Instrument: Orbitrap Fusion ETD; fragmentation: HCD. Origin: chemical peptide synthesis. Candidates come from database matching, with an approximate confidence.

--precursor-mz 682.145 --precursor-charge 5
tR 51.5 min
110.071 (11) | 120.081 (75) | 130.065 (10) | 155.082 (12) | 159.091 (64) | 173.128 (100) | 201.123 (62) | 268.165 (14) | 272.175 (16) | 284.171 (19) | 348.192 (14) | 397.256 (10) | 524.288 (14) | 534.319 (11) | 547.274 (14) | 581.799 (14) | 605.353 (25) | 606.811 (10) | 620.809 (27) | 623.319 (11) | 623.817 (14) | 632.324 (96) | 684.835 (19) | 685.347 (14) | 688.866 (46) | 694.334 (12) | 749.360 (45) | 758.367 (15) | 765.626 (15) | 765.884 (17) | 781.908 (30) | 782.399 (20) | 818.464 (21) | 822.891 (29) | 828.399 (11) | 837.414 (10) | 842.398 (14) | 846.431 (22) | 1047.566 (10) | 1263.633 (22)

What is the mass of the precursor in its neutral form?
Neutral mass = 5 × (m/z − 1.00728) = 3405.689 Da.

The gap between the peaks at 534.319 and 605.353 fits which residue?
Gap: 71.034 | Match: alanine (A) | Residue mass: 71.037

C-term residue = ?
Lysine (K)

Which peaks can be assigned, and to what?
173.128 a2; 632.324 y11^2+; 120.081 imm. F; 159.091 imm. W; 201.123 b2; 688.866 y12^2+; 781.908 y13^2+; 605.353 y5; 1263.633 y11; 846.431 y14^2+; 818.464 y7; 782.399 y13^2+ isotope; 284.171 y2; 524.288 y9^2+; 581.799 y10^2+; 623.817 y11-NH3^2+; 348.192 b3; 268.165 internal PGL; 694.334 y17^3+; 155.082 internal PG; 534.319 y4; 110.071 imm. H; 623.319 y11-H2O^2+; 1047.566 y9; 397.256 y3; 837.414 y14-H2O^2+

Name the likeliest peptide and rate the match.
  SIFPGLFEIHQGNFQEWITDTQNVAHLHK 0.99